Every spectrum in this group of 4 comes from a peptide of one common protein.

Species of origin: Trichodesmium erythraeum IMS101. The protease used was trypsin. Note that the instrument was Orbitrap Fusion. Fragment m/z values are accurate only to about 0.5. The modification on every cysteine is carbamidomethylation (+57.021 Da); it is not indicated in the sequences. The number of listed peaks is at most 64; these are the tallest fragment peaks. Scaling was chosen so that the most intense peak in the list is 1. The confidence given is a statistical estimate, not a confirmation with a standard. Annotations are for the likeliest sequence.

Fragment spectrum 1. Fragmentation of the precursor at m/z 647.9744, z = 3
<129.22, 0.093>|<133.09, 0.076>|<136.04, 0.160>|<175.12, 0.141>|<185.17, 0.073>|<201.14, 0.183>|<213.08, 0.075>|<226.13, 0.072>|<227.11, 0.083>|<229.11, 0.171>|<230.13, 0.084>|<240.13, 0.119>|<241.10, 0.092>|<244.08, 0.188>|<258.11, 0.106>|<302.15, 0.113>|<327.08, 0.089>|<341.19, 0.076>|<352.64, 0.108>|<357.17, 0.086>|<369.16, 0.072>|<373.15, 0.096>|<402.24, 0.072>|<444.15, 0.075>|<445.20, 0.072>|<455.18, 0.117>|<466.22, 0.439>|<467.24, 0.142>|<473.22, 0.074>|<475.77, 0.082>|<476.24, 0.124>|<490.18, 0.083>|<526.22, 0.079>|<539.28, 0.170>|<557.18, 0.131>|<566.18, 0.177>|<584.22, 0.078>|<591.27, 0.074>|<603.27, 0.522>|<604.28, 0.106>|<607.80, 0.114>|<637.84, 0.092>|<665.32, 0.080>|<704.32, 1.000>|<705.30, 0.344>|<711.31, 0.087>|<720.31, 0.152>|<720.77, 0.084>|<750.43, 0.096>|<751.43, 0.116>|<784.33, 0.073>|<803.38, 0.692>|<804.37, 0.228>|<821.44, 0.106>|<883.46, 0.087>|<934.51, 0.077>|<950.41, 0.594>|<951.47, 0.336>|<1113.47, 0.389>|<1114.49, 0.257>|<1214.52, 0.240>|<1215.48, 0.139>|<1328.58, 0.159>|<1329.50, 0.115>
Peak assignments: 704.32 y6, 803.38 y7, 950.41 y8, 603.27 y5, 466.22 y4, 1113.47 y9, 705.30 y6 isotope, 951.47 y8 isotope, 1114.49 y9 isotope, 1214.52 y10, 804.37 y7 isotope, 244.08 y2-H2O, 201.14 a2, 229.11 b2, 136.04 imm Y, 1328.58 y11, 720.31 y12-NH3^2 or y12-H2O^2, 467.24 y4 isotope, 175.12 y1, 1215.48 y10 isotope, 557.18 y9^2, 476.24 y8^2, 1329.50 y11 isotope, 607.80 y10^2, 302.15 y5^2, 352.64 y6^2, 604.28 y5 isotope, 711.31 b6-NH3, 357.17 b3, 665.32 y11^2, 784.33 y13-H2O^2, 402.24 y7^2
Rank 1: IDQEQNTYFVTHGFSR 0.99

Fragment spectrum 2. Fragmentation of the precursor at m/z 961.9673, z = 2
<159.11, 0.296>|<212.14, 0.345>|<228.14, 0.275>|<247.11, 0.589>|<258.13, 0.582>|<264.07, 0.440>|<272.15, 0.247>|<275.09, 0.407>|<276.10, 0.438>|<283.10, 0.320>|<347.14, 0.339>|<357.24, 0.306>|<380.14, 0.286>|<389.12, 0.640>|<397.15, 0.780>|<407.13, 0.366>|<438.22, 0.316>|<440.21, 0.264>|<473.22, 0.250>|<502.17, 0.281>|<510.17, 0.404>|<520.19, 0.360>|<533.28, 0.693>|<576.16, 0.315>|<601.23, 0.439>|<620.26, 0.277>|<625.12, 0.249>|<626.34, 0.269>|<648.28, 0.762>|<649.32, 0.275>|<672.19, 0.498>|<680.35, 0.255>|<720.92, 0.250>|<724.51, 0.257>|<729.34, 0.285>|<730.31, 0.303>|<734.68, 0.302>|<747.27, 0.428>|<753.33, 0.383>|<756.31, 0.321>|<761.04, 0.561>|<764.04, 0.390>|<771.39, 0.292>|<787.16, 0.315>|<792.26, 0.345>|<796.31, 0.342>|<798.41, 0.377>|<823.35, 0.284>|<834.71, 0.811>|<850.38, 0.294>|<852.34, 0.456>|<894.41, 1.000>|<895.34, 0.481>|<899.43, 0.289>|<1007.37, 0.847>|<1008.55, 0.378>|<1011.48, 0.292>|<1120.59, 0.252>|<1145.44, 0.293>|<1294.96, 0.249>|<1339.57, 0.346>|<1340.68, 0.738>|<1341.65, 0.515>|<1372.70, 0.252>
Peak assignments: 894.41 y7, 1007.37 y8, 648.28 y5, 533.28 y4, 389.12 b3-H2O, 672.19 b6-NH3, 895.34 y7 isotope, 264.07 a2, 601.23 b5-NH3, 276.10 y2, 747.27 y6, 275.09 b2-NH3, 1008.55 y8 isotope, 407.13 b3, 347.14 y3, 159.11 imm W, 1011.48 b9-H2O, 899.43 b8-NH3, 729.34 y6-H2O, 649.32 y5 isotope, 1120.59 y9, 1372.70 b12-H2O
Rank 1: QYDPNANILFVDWAEK 0.99

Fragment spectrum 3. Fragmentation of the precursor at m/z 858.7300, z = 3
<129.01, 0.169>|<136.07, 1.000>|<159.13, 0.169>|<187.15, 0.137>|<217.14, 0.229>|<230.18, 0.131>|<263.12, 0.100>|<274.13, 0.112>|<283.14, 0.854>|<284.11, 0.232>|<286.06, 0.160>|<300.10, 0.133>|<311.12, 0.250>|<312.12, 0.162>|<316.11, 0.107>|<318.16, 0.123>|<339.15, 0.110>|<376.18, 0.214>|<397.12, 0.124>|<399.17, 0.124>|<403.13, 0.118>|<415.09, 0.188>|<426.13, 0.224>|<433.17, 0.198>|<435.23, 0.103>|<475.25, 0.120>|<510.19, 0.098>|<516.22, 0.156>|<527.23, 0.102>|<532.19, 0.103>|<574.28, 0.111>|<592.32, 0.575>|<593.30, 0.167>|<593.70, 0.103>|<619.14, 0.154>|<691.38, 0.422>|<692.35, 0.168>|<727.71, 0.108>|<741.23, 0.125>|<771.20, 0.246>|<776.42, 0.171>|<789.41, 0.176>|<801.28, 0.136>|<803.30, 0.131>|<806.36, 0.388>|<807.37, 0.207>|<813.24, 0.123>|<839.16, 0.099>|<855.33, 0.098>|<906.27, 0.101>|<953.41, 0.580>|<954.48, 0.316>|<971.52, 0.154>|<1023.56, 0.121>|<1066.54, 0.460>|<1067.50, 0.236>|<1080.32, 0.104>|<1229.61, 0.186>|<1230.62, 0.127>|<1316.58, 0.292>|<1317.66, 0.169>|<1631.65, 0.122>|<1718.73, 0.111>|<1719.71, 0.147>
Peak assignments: 136.07 imm Y, 283.14 a2, 953.41 y8, 592.32 y5, 1066.54 y9, 691.38 y6, 806.36 y7, 954.48 y8 isotope, 1316.58 y11, 311.12 b2, 1067.50 y9 isotope, 426.13 b3, 376.18 y3, 807.37 y7 isotope, 1229.61 y10, 789.41 y7-NH3, 1317.66 y11 isotope, 692.35 y6 isotope, 593.30 y5 isotope, 1230.62 y10 isotope, 1631.65 y14, 574.28 y5-H2O, 1718.73 y15, 527.23 b4
Rank 1: YFDTSELSGEESYLFDVSETKK 0.99

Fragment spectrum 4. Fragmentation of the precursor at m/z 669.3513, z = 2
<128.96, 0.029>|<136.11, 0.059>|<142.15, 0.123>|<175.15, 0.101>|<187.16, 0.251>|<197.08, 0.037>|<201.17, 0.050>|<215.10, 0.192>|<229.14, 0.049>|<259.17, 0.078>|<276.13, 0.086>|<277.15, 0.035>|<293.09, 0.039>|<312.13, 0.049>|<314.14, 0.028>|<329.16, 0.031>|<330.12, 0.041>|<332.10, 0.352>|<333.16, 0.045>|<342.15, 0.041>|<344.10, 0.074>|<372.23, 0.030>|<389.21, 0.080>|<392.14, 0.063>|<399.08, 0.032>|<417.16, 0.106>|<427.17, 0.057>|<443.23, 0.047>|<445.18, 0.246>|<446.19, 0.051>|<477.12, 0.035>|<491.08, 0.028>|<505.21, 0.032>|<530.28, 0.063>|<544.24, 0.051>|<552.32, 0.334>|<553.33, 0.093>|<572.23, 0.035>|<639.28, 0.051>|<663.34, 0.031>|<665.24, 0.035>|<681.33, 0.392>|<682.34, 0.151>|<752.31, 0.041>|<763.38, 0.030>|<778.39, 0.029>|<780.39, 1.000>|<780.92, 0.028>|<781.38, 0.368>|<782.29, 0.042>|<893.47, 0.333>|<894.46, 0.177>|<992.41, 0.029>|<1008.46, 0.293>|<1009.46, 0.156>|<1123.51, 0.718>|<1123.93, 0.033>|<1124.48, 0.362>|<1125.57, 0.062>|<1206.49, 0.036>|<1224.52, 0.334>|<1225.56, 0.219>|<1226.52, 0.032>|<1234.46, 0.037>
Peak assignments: 780.39 y6, 1123.51 y9, 681.33 y5, 332.10 y5-H2O^2, 552.32 y4, 1224.52 y10, 893.47 y7, 1008.46 y8, 187.16 a2, 445.18 b4, 1225.56 y10 isotope, 215.10 b2, 894.46 y7 isotope, 1009.46 y8 isotope, 682.34 y5 isotope, 417.16 a4, 175.15 y1, 553.33 y4 isotope, 276.13 y2, 389.21 y3, 259.17 y2-NH3, 530.28 a5, 136.11 imm Y, 427.17 b4-H2O, 446.19 b4 isotope, 639.28 b6-H2O, 312.13 b3-H2O, 330.12 b3, 197.08 b2-H2O, 1206.49 y10-H2O, 663.34 y5-H2O, 372.23 y3-NH3, 763.38 y6-NH3
Rank 1: ITDDIVEYITR 0.99

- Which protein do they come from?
  Lipase (Tery_3878, Q10XV8).

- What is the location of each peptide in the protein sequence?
  YFDTSELSGEESYLFDVSETKK (140-161), IDQEQNTYFVTHGFSR (212-227), QYDPNANILFVDWAEK (260-275), ITDDIVEYITR (300-310).

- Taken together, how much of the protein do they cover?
  The protein has 709 residues and they cover 65 of them (9%).